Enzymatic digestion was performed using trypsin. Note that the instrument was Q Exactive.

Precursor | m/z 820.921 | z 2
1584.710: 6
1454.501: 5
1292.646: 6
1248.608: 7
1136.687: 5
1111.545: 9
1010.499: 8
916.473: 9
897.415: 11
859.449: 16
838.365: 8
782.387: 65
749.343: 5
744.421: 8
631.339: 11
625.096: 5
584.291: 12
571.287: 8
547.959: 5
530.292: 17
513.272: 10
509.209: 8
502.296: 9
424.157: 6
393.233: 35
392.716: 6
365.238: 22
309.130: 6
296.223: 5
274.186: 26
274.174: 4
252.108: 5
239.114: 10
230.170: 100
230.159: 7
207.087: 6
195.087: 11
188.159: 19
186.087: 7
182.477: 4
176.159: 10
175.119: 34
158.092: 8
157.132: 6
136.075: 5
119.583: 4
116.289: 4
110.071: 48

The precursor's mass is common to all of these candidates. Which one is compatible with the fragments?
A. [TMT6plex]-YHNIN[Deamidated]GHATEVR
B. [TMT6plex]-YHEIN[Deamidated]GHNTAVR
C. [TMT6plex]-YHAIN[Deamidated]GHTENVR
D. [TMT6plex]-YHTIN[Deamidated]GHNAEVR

Option D. Matched b and y ions: 6 for A, 6 for B, 6 for C and 14 for D.

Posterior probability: 99%
Labelled peaks: tag ion 230.170 | y7 782.387 | immonium H 110.071 | b1 393.233 | y1 175.119 | y2 274.186 | a1 365.238 | b2 530.292 | b5 859.449 | b8++ 584.291 | b3 631.339 | int GH 195.087 | y8 897.415 | int HT 239.114 | b6 916.473 | y10 1111.545 | a2 502.296 | y9 1010.499 | b4 744.421 | y5-NH3 571.287 | y1-NH3 158.092 | y11 1248.608 | int NA 186.087 | int N[Deamidated]GHN 424.157 | int GHN 309.130 | int HN 252.108 | immonium Y 136.075